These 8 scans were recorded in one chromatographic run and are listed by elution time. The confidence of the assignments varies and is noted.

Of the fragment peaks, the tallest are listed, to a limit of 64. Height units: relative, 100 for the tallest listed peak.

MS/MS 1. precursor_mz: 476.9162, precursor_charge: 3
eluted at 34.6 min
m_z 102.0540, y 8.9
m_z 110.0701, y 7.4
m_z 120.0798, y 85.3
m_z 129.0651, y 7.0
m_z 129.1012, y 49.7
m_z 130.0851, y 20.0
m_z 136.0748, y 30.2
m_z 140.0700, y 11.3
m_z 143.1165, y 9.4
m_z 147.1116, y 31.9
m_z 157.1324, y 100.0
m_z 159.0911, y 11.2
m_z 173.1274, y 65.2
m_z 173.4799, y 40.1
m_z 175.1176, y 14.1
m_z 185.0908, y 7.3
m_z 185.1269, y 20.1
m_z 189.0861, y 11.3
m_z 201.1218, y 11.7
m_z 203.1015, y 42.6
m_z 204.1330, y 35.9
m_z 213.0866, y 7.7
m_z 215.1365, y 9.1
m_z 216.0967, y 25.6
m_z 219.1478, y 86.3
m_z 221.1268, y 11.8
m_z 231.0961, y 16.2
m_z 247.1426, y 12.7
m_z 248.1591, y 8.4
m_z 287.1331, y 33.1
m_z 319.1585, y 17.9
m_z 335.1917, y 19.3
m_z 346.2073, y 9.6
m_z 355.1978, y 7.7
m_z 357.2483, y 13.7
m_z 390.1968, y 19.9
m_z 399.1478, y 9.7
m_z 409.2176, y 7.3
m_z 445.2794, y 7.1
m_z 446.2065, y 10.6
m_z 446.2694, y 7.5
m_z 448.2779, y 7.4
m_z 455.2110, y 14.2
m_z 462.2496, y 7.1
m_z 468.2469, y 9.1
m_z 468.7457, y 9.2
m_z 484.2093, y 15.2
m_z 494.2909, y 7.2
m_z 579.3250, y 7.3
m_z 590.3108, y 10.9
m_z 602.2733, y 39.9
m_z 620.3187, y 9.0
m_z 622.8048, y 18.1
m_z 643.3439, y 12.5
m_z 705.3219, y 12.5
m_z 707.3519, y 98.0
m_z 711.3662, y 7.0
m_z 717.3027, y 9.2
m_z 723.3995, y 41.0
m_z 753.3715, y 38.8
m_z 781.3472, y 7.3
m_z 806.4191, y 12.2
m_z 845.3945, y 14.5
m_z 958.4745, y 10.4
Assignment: AITNAIKDPDAN[Deamidated]GK - 99%
Fragment matches:
y1+ +K: 147.1116
y2+ +G: 204.1330
y3+ +N[Deamidated]: 319.1585
y4+ +A: 390.1968
y6+ +PD: 602.2733
y7+ +D: 717.3027
y8+ +K: 845.3945
y9+ +I: 958.4745
y12++ +TNA: 622.8048
b2+ +AI: 185.1269
y1-H2O+: 129.1012
y1-NH3+: 130.0851
a2+: 157.1324
internal TNA: 287.1331
internal DPDA: 399.1478

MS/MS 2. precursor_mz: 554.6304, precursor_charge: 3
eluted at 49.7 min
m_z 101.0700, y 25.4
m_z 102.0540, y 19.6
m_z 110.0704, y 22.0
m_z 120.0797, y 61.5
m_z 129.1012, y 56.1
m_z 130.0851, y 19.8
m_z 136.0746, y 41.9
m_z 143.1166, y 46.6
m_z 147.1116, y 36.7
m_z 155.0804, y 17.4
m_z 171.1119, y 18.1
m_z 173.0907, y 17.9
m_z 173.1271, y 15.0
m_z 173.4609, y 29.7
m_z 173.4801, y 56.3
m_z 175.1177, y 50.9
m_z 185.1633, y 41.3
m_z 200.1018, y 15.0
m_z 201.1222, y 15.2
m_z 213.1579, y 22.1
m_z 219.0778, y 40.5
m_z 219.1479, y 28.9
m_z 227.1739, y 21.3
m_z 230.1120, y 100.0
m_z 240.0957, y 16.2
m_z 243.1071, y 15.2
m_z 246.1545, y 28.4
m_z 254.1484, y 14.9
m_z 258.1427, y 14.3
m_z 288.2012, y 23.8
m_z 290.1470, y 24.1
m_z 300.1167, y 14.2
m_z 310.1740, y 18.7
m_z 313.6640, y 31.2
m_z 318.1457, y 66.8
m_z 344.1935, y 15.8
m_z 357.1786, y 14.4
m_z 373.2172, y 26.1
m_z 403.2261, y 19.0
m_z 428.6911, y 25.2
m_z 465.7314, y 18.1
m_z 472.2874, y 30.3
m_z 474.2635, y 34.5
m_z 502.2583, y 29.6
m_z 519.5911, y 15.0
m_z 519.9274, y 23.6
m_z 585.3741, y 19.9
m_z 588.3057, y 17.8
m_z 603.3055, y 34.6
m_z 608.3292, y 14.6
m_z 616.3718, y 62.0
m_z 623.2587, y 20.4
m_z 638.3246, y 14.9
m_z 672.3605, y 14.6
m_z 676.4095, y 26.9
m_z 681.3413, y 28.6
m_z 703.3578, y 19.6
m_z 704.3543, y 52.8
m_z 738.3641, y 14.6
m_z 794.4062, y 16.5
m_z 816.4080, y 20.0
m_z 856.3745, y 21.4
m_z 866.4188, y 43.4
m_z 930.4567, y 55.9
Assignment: KPFVLQDQTEAIDR selected as M+2 - 99%
Fragment matches:
y1+ +R: 175.1177
y2+ +D: 290.1470
y3+ +I: 403.2261
y4+ +A: 474.2635
y5+ +E: 603.3055
y6+ +T: 704.3543
b3+ +KPF: 373.2172
b4+ +V: 472.2874
b5+ +L: 585.3741
imm. Q: 101.0700
imm. E: 102.0540
imm. F: 120.0797

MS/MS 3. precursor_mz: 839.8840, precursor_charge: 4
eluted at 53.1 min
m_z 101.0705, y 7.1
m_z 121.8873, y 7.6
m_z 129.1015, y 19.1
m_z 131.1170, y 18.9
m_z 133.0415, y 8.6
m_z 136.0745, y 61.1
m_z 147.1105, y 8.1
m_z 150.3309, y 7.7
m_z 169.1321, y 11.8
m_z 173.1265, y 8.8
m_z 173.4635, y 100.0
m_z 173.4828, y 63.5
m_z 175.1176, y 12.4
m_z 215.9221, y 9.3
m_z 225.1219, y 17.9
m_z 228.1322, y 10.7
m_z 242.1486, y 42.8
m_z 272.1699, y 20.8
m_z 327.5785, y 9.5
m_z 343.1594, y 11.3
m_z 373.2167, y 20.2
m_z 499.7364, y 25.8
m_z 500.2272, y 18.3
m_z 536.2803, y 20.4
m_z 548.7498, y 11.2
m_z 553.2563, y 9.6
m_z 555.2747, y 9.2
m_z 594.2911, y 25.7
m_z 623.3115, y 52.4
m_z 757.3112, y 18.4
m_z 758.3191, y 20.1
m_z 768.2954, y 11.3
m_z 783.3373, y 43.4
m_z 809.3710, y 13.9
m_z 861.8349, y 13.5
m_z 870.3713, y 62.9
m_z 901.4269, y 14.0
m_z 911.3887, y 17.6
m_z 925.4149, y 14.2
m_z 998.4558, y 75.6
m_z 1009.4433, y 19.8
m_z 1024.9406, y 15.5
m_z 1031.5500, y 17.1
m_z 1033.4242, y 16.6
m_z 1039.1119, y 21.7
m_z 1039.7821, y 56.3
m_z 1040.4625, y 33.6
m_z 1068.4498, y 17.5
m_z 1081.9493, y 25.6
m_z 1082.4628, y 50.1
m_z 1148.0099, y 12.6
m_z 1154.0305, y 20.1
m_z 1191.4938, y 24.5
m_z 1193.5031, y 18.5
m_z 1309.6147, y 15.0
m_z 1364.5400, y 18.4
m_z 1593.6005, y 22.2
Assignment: IQAQDRDGNPVDVQVKDNGN[Deamidated]GTYSC[Carbamidomethyl]SYTPR selected as M+1 - 45% or IQAQDRDGNPVDVQVKDN[Deamidated]GNGTYSC[Carbamidomethyl]SYTPR selected as M+1 - 40%
Fragment matches under the best match:
y1+ +R: 175.1176
y2+ +P: 272.1699
y3+ +T: 373.2167
y4+ +Y: 536.2803
y5+ +S: 623.3115
y6+ +C[Carbamidomethyl]: 783.3373
y7+ +S: 870.3713
y8+ +Y: 1033.4242
y10+ +GT: 1191.4938
b2+ +IQ: 242.1486
b9+: 998.4558
b9++: 499.7364
b12+ +PVD: 1309.6147
b2-NH3+: 225.1219
internal DVQ: 343.1594
imm. Q: 101.0705
imm. C(cam): 133.0415
imm. Y: 136.0745

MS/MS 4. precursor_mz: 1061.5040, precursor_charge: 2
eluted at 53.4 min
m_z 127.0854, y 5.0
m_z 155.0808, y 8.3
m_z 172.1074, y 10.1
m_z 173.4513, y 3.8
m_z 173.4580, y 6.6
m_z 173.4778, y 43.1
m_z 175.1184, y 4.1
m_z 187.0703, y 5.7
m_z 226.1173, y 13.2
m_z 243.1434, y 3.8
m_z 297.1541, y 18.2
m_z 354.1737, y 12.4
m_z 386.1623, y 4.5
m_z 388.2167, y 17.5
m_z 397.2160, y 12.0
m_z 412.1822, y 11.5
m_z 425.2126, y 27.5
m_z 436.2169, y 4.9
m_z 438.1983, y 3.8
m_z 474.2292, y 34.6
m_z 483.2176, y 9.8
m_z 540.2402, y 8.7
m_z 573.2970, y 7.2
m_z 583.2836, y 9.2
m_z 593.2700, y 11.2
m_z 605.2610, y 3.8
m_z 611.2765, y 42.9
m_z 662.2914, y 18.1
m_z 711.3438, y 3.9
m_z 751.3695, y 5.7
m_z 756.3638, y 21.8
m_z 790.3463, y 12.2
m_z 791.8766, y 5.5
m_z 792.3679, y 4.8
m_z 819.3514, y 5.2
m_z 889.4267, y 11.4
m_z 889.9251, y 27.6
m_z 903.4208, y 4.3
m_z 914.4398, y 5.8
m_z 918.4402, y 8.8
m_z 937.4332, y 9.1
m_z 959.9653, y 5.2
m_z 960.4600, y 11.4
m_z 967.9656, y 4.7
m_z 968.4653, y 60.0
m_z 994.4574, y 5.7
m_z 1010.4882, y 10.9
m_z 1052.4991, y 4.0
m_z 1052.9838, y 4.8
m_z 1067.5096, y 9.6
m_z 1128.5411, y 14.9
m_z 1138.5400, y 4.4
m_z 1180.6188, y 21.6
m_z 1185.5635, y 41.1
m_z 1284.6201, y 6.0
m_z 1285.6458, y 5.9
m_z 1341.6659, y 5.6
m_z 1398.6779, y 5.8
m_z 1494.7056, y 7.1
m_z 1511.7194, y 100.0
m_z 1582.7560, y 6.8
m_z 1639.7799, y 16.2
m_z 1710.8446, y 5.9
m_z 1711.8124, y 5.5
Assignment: GEPGAAGAP[Oxidation]GGVGPAGLQGMP[Oxidation]GER - 75%
Fragment matches:
y1+ +R: 175.1184
y4+ +P[Oxidation]GE: 474.2292
y5+ +M: 605.2610
y6+ +G: 662.2914
y7+ +Q: 790.3463
y8+ +L: 903.4208
y9+ +G: 960.4600
y11+ +PA: 1128.5411
y12+ +G: 1185.5635
y13+ +V: 1284.6201
y14+ +G: 1341.6659
y15+ +G: 1398.6779
y16+ +P[Oxidation]: 1511.7194
y16++: 756.3638
y17+ +A: 1582.7560
y17++: 791.8766
y18+ +G: 1639.7799
y22++: 968.4653
b2+ +GE: 187.0703
b5+ +PGA: 412.1822
b6+ +A: 483.2176
b7+ +G: 540.2402
b8+ +A: 611.2765
b12+: 937.4332
b13+ +G: 994.4574
y16-NH3+: 1494.7056
b8-H2O+: 593.2700
a8+: 583.2836
precursor-H2O++: 1052.4991
precursor-NH3++: 1052.9838
internal PG-CO: 127.0854
internal PG: 155.0808
internal PGA: 226.1173
internal PGAA: 297.1541
internal PGAAG: 354.1737
internal PGAAGA: 425.2126

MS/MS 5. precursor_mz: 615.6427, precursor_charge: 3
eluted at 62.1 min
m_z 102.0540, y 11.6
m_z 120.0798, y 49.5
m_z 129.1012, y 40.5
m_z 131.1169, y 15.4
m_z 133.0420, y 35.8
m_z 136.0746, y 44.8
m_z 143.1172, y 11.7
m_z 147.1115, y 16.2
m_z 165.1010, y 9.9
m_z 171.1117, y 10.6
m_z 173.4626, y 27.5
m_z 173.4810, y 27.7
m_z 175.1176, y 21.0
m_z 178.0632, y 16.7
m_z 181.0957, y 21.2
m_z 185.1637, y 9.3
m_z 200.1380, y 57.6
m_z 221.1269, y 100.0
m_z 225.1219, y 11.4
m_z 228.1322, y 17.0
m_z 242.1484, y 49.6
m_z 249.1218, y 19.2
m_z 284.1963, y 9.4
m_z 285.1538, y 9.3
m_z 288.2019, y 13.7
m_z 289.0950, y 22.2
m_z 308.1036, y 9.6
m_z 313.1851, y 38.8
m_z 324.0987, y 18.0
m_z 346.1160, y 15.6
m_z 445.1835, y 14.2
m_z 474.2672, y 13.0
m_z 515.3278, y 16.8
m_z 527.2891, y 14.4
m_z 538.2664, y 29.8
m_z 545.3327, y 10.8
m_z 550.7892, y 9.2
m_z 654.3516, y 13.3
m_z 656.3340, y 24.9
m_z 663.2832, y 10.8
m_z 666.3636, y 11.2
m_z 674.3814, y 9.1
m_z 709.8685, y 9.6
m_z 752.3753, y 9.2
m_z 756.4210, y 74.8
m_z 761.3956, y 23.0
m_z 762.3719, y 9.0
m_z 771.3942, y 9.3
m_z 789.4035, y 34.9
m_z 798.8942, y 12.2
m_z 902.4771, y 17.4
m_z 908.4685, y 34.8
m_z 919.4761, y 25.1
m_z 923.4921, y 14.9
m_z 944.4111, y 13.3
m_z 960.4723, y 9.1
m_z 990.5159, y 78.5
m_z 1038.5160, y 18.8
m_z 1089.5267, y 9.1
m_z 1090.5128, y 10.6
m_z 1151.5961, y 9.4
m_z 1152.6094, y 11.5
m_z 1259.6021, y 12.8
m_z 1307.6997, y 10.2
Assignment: TFC[Carbamidomethyl]QGVLDGTVKPFM[Oxidation]K selected as M+1 - 80% or TFC[Carbamidomethyl]QGVLDGTVKP[Oxidation]FMK selected as M+1 - 20%
Localization is not certain.
Fragment matches under the best match:
y1+ +K: 147.1115
y4+ +PFM[Oxidation]: 538.2664
y5+ +K: 666.3636
y8+ +GTV: 923.4921
y9+ +D: 1038.5160
y10+ +L: 1151.5961
y12+ +GV: 1307.6997
y12++: 654.3516
b2+ +TF: 249.1218
y1-H2O+: 129.1012
y4-CH4SO+: 474.2672
y13-NH3++: 709.8685
y14-H2O++: 789.4035
a2+: 221.1269
internal QGV: 285.1538
internal C[Carbamidomethyl]QG: 346.1160
internal C[Carbamidomethyl]QGV: 445.1835
imm. F: 120.0798
imm. C(cam): 133.0420
y10+ isotope: 1152.6094

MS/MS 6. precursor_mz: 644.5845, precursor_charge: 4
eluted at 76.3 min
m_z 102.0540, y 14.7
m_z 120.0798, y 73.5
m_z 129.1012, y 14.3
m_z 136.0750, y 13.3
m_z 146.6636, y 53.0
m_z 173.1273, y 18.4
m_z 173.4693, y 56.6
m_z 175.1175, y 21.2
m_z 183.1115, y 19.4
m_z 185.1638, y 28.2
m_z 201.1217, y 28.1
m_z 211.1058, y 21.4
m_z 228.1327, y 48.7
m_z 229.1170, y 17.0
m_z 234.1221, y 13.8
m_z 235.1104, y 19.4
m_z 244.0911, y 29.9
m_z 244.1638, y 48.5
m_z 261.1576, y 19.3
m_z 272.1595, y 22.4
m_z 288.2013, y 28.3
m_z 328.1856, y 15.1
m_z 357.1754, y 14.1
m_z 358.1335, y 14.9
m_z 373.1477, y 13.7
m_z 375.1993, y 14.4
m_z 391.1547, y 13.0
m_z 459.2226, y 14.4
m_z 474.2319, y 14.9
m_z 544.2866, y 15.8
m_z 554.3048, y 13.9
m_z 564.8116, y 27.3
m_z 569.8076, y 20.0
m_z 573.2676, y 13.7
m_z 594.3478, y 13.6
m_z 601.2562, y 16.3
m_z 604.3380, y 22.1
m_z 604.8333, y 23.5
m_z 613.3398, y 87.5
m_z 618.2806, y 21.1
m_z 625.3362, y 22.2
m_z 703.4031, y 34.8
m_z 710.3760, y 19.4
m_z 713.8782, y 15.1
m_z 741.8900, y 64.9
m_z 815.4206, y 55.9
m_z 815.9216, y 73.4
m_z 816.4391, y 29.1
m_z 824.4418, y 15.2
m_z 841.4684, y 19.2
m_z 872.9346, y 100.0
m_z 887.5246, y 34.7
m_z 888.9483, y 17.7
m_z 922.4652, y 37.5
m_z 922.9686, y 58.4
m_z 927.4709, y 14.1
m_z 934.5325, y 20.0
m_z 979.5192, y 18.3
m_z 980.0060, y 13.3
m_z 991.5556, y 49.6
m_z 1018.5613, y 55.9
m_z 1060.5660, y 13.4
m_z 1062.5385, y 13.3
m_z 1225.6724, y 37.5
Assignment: LNENFLVDFGAEPHGPVLAHEIR selected as M+1 - 99%
Fragment matches:
y1+ +R: 175.1175
y2+ +I: 288.2013
y4+ +HE: 554.3048
y5+ +A: 625.3362
y8+ +PVL: 934.5325
y9+ +G: 991.5556
y10++ +H: 564.8116
y11+ +P: 1225.6724
y11++: 613.3398
y14++ +GAE: 741.8900
y15++ +F: 815.4206
y16++ +D: 872.9346
y17++ +V: 922.4652
b2+ +LN: 228.1327
b3+ +E: 357.1754
b5+ +NF: 618.2806
y11-H2O++: 604.3380
y11-NH3++: 604.8333
b2-NH3+: 211.1058
b5-NH3+: 601.2562
internal NE: 244.0911
internal FL: 261.1576
internal LVD: 328.1856
internal NEN: 358.1335
internal ENF-H2O: 373.1477
internal NFL: 375.1993
internal ENF: 391.1547
imm. E: 102.0540
imm. F: 120.0798
y15++ isotope: 815.9216
y17++ isotope: 922.9686

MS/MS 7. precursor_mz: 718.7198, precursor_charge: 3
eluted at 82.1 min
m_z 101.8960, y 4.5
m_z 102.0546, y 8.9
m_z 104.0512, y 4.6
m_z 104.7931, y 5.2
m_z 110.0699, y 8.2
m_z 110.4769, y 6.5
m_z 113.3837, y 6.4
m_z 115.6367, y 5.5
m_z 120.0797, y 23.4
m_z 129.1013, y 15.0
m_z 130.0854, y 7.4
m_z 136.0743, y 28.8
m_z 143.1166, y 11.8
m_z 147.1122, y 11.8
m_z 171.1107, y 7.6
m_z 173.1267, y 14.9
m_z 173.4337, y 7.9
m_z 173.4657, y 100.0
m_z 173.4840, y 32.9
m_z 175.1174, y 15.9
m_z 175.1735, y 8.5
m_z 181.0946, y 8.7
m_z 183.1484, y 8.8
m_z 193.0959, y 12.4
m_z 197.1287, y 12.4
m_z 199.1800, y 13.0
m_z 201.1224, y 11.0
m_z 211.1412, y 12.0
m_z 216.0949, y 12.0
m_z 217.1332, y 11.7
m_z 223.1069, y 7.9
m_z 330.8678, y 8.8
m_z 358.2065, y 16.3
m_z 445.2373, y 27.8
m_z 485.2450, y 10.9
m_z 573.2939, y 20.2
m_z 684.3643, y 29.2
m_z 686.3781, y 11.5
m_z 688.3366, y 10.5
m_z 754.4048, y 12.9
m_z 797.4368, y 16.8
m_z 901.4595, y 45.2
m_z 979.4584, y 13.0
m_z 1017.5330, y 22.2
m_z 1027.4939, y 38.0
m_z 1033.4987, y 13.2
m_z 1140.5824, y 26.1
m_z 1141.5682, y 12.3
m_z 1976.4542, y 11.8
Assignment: DRAEVLIN[Deamidated]DLLSQIQSPNK - 90%
Fragment matches:
y1+ +K: 147.1122
y3+ +PN: 358.2065
y4+ +S: 445.2373
y5+ +Q: 573.2939
y6+ +I: 686.3781
y8+ +SQ: 901.4595
b6+: 684.3643
b7+ +I: 797.4368
b9+ +N[Deamidated]D: 1027.4939
b10+ +L: 1140.5824
y1-H2O+: 129.1013
y1-NH3+: 130.0854
imm. E: 102.0546

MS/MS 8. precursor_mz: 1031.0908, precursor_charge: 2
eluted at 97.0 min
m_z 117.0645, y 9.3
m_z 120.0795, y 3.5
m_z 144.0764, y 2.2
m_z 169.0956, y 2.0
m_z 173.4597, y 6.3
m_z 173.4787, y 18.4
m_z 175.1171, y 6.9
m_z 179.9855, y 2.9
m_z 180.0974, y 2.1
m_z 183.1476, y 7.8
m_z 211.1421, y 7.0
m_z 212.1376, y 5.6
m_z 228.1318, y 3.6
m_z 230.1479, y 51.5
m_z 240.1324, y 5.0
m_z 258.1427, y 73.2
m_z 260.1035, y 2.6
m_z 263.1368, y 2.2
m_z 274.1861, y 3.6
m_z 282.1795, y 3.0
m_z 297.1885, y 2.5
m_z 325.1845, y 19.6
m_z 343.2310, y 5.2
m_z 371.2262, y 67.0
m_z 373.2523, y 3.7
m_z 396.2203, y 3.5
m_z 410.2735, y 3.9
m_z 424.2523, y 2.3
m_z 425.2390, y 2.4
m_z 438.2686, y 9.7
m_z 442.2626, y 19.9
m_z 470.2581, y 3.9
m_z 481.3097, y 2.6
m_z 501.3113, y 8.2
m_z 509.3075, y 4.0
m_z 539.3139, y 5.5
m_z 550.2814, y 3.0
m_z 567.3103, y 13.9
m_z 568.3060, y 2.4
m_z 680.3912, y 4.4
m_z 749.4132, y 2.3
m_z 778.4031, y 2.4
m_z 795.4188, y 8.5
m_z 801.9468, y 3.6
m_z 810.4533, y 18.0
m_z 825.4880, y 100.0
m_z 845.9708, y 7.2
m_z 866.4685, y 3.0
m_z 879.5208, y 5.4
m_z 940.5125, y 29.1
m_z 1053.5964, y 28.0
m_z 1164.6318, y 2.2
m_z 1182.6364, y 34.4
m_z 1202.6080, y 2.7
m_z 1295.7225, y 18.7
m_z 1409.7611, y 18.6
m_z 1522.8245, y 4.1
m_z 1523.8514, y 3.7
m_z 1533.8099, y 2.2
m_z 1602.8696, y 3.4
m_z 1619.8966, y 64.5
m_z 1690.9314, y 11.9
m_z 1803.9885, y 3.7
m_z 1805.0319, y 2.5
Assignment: [Carbamidomethyl]-SLLAPLNLEIDPNIQVVR - 65%
Fragment matches:
y1+ +R: 175.1171
y2+ +V: 274.1861
y3+ +V: 373.2523
y4+ +Q: 501.3113
y7+ +PNI: 825.4880
y8+ +D: 940.5125
y9+ +I: 1053.5964
y10+ +E: 1182.6364
y11+ +L: 1295.7225
y12+ +N: 1409.7611
y14+ +PL: 1619.8966
y14++: 810.4533
y15+ +A: 1690.9314
y15++: 845.9708
b2+ +[Carbamidomethyl]-SL: 258.1427
b3+ +L: 371.2262
b4+ +A: 442.2626
b5+ +P: 539.3139
b8+ +LNL: 879.5208
y10-H2O+: 1164.6318
y14-NH3+: 1602.8696
y14-NH3++: 801.9468
b2-H2O+: 240.1324
b4-H2O+: 424.2523
b7-NH3+: 749.4132
a1+: 117.0645
a2+: 230.1479
a3+: 343.2310
internal AP: 169.0956
internal PL-CO: 183.1476
internal PL: 211.1421
internal LN: 228.1318
internal LAP: 282.1795
internal PLN: 325.1845
internal APLN: 396.2203
internal PLNL: 438.2686
internal LNLE: 470.2581
internal PLNLE: 567.3103
internal PLNLEI: 680.3912

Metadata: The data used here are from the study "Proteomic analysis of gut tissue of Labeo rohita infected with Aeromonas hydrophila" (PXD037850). The sample was prepared from Labeo rohita. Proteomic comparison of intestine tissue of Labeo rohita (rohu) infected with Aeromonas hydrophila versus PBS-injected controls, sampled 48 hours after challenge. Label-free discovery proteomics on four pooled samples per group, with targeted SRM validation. Protein cleavage by trypsin. Fragmentation: HCD; instrument: Orbitrap Fusion.